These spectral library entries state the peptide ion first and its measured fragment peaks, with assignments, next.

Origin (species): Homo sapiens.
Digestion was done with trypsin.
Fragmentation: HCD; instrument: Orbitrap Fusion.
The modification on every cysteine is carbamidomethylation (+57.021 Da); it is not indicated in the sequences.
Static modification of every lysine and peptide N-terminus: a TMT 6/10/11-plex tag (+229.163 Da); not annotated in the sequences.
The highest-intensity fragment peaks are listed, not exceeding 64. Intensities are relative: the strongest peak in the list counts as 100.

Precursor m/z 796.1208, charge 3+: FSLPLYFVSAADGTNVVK
120.081(48) immonium F / 136.076(48) immonium Y / 159.076(5) int. SA / 173.457(26) / 183.149(5) / 219.149(5) / 230.170(18) tag ion / 300.119(6) / 316.166(13) / 337.707(9) /
341.146(5) / 376.275(60) y1 / 394.248(12) / 452.179(5) / 464.271(5) b2 / 470.188(7) / 473.329(8) / 475.344(71) y2 / 475.782(26) / 479.227(4) /
489.360(5) / 491.821(5) / 521.199(5) / 539.207(10) / 549.316(15) / 574.412(16) y3 / 575.866(59) / 577.356(34) b3 / 598.852(8) / 604.378(5) /
626.390(25) / 633.362(5) / 652.293(9) / 674.410(5) b4 / 675.359(6) / 682.935(12) / 684.425(9) / 688.456(23) y4 / 690.401(5) / 739.475(10) /
787.492(88) b5 / 803.504(7) / 846.526(31) y6 / 853.465(12) / 860.046(8) / 909.489(6) / 922.562(9) a6 / 943.534(8) y7-H2O / 944.014(5) / 950.556(100) b6 /
961.551(26) y7 / 974.503(5) / 1014.582(5) y8-H2O / 1015.571(6) y8-NH3 / 1024.536(4) / 1032.588(24) y8 / 1037.511(6) / 1097.625(40) b7 / 1103.630(9) y9 / 1150.727(9) /
1172.641(6) y10-H2O / 1190.658(17) y10 / 1196.690(16) b8 / 1283.719(5) b9
Conf.: confident

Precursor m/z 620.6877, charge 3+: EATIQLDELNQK
101.071(12) immonium Q / 102.055(6) immonium E / 173.456(15) / 197.128(6) / 229.118(11) int. LD / 230.170(31) tag ion / 242.150(6) int. IQ / 245.077(19) int. DE / 248.181(6) / 313.689(10) /
322.694(6) / 339.165(6) / 340.150(8) int. LDE-H2O / 357.177(10) int. QLD / 358.160(10) int. LDE / 359.213(6) b1 / 376.275(73) y1 / 386.724(13) / 430.250(9) b2 / 473.328(10) /
487.307(14) y2-NH3 / 490.319(26) / 504.334(46) y2 / 513.286(17) b3-H2O / 531.298(68) b3 / 545.313(7) / 570.382(13) / 577.352(6) / 584.322(5) / 589.387(28) /
600.356(6) / 601.351(26) y3-NH3 / 616.388(8) a4 / 617.379(5) / 618.377(86) y3 / 626.373(10) b4-H2O / 629.345(10) / 644.382(86) b4 / 671.429(7) / 678.398(8) /
685.408(10) / 688.455(23) / 714.436(10) y4-NH3 / 728.453(5) / 731.462(25) y4 / 744.448(7) a5 / 772.441(100) b5 / 808.444(5) / 809.439(6) / 814.451(13) /
842.497(5) y5-H2O / 843.478(8) y5-NH3 / 854.009(14) / 860.504(11) y5 / 885.525(19) b6 / 929.477(11) / 939.535(7) / 958.505(7) y6-NH3 / 975.532(15) y6 / 1000.552(31) b7 /
1057.537(25) / 1088.613(7) y7 / 1129.594(36) b8 / 1156.606(7)
Conf.: confident

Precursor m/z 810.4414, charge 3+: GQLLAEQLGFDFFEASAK
102.055(9) immonium E / 120.081(61) immonium F / 136.076(8) / 173.458(86) / 201.087(13) int. AE / 227.103(12) / 230.170(37) tag ion / 235.107(9) / 240.098(7) int. EQ-H2O / 258.108(8) int. EQ /
267.149(7) / 277.117(11) int. FE / 320.124(15) int. GFD / 321.212(21) / 329.146(12) int. AEQ / 340.186(31) / 356.732(13) / 376.275(84) y1 / 410.171(12) int. FDF / 415.251(11) b2 /
421.252(22) / 429.767(7) / 433.208(16) int. LGFD / 440.726(10) / 447.312(60) y2 / 471.227(32) / 473.329(9) / 485.282(9) / 485.783(9) / 528.333(32) b3 /
534.345(88) y3 / 541.825(25) / 542.265(41) / 570.840(7) / 587.369(7) y4-H2O / 604.383(7) / 605.382(80) y4 / 627.402(50) / 641.418(77) b4 / 712.455(80) b5 /
714.434(9) / 716.414(11) y5-H2O / 734.424(68) y5 / 801.468(14) / 813.510(8) / 816.448(10) / 825.455(9) / 841.500(63) b6 / 859.538(8) / 881.491(54) y6 /
941.558(11) a7 / 964.525(21) / 969.556(100) b7 / 1028.565(21) y7 / 1061.605(12) / 1082.643(35) b8 / 1139.663(36) b9 / 1143.585(20) y8 / 1286.725(8) b10 / 1287.729(10) b10 iso1 /
1347.679(18) y10 / 1401.752(22) b11 / 1402.760(30) b11 iso1 / 1929.355(8)
Conf.: confident